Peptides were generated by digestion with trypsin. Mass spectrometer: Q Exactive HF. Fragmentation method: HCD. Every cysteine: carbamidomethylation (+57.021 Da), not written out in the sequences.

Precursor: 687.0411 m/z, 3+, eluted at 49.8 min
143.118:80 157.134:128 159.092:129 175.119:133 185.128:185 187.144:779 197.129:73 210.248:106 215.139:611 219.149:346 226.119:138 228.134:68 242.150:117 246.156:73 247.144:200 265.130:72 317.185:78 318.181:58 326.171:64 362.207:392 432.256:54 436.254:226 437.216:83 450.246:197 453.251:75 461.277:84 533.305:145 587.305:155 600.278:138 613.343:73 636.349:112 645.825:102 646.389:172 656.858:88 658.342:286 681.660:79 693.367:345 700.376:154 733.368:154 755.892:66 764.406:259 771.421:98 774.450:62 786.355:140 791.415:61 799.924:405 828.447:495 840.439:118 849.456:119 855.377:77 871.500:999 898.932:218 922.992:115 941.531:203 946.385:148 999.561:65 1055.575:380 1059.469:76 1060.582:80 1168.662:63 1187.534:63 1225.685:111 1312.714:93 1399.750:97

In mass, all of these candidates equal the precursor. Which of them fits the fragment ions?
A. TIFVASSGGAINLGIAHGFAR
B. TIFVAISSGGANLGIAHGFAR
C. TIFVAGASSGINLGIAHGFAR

Option C. Matched ions (b and y): 17 for A, 16 for B and 23 for C.

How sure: 99%
Peak assignments: 175.119: y1 | 246.156: y2 | 450.246: y4 | 587.305: y5 | 658.342: y6 | 771.421: y7 | 828.447: y8 | 941.531: y9 | 1055.575: y10 | 1168.662: y11 | 1225.685: y12 | 613.343: y12^2+ | 1312.714: y13 | 656.858: y13^2+ | 1399.750: y14 | 700.376: y14^2+ | 764.406: y16^2+ | 799.924: y17^2+ | 849.456: y18^2+ | 922.992: y19^2+ | 215.139: b2 | 362.207: b3 | 461.277: b4 | 755.892: y16-NH3^2+ | 791.415: y17-NH3^2+ | 197.129: b2-H2O | 187.144: a2 | 157.134: IA-CO internal | 185.128: IA internal | 219.149: FV-CO internal | 228.134: IN internal | 242.150: GIA internal | 247.144: FV internal | 318.181: FVA internal
Probably co-isolated: GHELYWCLQPQLTLSGR/3 at m/z 686.68, with 432.256: y4 | 437.216: b4 | 533.305: y5 | 600.278: b5 | 646.389: y6 | 774.450: y7 | 786.355: b6 | 871.500: y8 | 946.385: b7 | 999.561: y9 | 1059.469: b8 | 1187.534: b9